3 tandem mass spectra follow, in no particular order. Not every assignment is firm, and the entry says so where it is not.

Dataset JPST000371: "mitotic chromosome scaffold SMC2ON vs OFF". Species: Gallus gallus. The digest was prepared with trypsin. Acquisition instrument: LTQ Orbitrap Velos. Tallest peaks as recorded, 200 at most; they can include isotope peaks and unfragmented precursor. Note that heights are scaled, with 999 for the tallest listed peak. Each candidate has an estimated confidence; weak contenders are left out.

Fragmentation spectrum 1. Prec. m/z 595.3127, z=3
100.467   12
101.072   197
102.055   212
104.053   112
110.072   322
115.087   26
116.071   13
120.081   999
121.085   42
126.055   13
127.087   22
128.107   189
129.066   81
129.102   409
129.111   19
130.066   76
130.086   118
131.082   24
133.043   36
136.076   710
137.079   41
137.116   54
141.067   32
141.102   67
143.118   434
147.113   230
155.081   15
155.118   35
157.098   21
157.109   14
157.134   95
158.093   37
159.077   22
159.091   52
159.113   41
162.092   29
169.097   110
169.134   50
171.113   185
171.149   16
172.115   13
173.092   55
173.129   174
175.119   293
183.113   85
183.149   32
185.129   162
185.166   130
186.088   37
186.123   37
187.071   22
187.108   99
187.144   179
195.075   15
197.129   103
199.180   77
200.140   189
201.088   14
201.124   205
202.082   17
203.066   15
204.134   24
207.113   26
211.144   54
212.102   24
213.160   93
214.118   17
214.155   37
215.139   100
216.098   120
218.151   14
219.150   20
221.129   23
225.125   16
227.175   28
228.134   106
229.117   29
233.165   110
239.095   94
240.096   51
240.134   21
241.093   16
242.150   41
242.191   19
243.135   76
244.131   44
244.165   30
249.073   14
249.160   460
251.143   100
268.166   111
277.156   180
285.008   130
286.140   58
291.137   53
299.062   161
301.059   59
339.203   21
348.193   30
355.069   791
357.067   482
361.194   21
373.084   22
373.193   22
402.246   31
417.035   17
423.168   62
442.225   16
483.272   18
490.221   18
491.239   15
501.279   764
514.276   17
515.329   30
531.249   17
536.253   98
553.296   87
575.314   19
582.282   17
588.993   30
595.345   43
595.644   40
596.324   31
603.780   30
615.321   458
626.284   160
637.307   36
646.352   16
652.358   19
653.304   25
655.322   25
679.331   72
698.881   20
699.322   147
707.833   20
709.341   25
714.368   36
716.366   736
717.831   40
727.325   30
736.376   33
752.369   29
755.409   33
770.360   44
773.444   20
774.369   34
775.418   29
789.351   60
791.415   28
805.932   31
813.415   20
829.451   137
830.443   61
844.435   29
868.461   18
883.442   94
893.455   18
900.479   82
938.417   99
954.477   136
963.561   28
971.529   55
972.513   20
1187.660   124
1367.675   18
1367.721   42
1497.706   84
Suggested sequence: YIMQYIAAITNPTQR via the M+1 peak
Confidence: very high
Could also be: none found
Backbone bonds with an ion: 10 of 14
Peak labels: 101.072: imm. Q | 104.053: imm. M | 136.076: imm. Y | 137.079: imm. Y 13C | 157.109: y1-H2O+ | 158.093: y1-NH3+ | 175.119: y1+ | 249.160: a2+ | 251.143: y4++ | 277.156: b2+ | 348.193: internal-YIA | 373.193: internal-IMQ | 423.168: internal-MQY | 483.272: y4-H2O+ | 501.279: y4+ | 536.253: b4+ | 615.321: y5+ | 699.322: b5+ | 716.366: y6+ | 829.451: y7+ | 883.442: b7+ | 954.477: b8+ | 971.529: y9+

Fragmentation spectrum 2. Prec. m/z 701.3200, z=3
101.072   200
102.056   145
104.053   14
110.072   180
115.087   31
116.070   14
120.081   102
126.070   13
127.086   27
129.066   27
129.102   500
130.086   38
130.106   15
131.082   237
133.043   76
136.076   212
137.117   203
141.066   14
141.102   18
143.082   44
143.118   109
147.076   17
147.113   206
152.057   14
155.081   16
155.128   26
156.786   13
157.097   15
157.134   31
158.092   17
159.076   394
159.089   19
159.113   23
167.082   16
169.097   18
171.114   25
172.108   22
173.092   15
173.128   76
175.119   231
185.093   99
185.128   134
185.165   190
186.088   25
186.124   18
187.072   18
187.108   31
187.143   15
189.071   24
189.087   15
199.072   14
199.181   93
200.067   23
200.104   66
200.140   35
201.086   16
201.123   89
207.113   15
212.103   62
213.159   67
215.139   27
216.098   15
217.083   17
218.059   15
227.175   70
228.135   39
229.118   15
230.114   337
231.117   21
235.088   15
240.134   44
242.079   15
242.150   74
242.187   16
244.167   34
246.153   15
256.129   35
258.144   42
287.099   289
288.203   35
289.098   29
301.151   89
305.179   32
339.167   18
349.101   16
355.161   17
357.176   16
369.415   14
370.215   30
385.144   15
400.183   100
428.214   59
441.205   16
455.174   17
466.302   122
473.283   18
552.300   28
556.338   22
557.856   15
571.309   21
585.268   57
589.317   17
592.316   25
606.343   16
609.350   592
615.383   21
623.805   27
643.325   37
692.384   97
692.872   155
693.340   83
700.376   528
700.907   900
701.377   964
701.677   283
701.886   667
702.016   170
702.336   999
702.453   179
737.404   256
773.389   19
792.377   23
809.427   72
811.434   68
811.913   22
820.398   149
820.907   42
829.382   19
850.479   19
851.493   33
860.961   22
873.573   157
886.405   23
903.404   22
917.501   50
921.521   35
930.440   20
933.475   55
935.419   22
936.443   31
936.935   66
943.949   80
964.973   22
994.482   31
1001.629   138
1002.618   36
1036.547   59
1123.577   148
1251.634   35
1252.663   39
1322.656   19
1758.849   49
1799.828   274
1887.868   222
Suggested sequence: SAAAC(+57.02)GMEAQSDAIQPSHIR via the M+2 peak
Confidence: moderate
Could also be: SAAAC(+57.02)GMEAQ(+0.98)SDAIQPSHIR via the M+1 peak, very low
Peak labels for the leading candidate: 101.072: imm. Q | 102.056: imm. E | 104.053: imm. M | 110.072: imm. H | 131.082: a2+ | 133.043: imm. C(cam) | 141.066: b2-H2O+ | 158.092: y1-NH3+ | 159.076: b2+ | 175.119: y1+ | 212.103: b3-H2O+ | 230.114: b3+ | 231.117: b3+ 13C | 288.203: y2+ | 289.098: internal-AC(+57.02)G | 301.151: b4+ | 305.179: y5++ | 349.101: internal-C(+57.02)GM | 428.214: internal-DAIQ | 592.316: y5-NH3+ | 609.350: y5+ | 737.404: y6+ | 820.398: y15++ | 820.907: y15++ 13C | 850.479: y7+ | 921.521: y8+ | 1036.547: y9+ | 1123.577: y10+ | 1251.634: y11+ | 1322.656: y12+ | 1799.828: y16+

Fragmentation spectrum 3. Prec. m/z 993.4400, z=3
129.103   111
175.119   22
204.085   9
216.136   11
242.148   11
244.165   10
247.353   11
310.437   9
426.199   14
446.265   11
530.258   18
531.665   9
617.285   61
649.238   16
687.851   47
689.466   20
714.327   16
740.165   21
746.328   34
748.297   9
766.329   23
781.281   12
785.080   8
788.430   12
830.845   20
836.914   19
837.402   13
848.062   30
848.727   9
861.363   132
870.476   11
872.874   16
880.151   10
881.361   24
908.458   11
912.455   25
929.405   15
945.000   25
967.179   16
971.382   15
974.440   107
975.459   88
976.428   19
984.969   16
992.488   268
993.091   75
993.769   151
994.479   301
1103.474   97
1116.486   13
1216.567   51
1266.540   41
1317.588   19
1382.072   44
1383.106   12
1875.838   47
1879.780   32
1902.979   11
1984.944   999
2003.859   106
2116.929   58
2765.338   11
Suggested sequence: SKGSSPGAEKDNEEDETLELDESPEER via the M+1 peak
Confidence: high
Could also be: none found
Backbone bonds with an ion: 11 of 26
Peak labels: 175.119: y1+ | 216.136: b2+ | 530.258: y4+ | 617.285: y5+ | 746.328: y6+ | 766.329: b15++ | 830.845: b16++ | 861.363: y7+ | 872.874: b17-NH3++ | 881.361: b17++ | 912.455: b10-NH3+ | 929.405: b18-NH3++ | 974.440: y8+ | 1103.474: y9+ | 1116.486: b21++ | 1216.567: y10+ | 1317.588: y11+ | 2003.859: b19+ | 2116.929: b20+